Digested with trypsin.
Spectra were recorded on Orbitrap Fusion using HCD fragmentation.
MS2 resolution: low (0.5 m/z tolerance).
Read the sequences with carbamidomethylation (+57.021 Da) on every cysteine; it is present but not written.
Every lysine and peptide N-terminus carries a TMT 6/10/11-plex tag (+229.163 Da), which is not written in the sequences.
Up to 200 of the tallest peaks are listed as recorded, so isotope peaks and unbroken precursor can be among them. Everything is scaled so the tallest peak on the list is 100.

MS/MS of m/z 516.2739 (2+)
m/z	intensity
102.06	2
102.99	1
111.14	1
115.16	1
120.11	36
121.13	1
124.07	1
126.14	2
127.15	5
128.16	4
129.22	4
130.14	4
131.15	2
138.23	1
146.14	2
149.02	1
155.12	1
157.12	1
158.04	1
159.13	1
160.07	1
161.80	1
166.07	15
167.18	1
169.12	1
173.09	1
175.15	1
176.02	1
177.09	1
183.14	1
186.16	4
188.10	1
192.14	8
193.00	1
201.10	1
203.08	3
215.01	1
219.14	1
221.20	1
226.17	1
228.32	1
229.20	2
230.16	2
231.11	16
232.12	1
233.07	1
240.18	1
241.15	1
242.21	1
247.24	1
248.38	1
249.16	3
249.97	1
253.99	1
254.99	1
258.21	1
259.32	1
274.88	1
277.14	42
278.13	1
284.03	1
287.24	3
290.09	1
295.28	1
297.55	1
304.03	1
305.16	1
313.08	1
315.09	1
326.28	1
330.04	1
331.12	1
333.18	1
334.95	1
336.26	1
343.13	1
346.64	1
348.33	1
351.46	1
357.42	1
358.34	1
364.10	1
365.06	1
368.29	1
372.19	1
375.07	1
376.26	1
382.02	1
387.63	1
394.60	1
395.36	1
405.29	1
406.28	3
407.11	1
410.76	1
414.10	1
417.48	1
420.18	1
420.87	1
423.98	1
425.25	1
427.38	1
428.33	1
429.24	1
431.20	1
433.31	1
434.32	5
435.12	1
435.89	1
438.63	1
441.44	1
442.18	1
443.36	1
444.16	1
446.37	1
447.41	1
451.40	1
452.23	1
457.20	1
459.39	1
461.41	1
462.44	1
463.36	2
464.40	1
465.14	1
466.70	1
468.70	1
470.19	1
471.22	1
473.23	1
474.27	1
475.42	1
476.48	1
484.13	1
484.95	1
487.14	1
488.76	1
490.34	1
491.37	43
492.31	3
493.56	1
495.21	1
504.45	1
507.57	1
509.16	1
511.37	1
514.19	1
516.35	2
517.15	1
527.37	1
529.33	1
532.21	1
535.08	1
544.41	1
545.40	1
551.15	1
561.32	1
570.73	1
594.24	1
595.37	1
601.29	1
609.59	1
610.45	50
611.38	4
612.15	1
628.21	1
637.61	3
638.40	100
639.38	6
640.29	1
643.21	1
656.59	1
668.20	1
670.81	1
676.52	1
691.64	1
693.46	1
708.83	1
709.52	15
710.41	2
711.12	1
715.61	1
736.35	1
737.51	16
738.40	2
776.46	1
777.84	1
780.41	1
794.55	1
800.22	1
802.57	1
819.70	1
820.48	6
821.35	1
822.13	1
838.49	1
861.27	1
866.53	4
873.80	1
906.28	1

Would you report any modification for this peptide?
Modifications to report: none.

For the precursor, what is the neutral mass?
Result 1030.533 Da; calc: (m/z − 1.00728) × 2.

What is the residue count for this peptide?
Length: 7 residues.

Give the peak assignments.
166.07 -> y1, 287.24 -> b1, 434.32 -> b2, 491.37 -> b3, 638.40 -> b4, 737.51 -> b5, 866.53 -> b6, 277.14 -> y2-H2O, 406.28 -> a2, 463.36 -> a3, 610.45 -> a4, 709.52 -> a5, 120.11 -> imm F, 435.12 -> b2 isotope, 492.31 -> b3 isotope, 639.38 -> b4 isotope, 738.40 -> b5 isotope

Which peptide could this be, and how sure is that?
  GFGFVEF | 0.99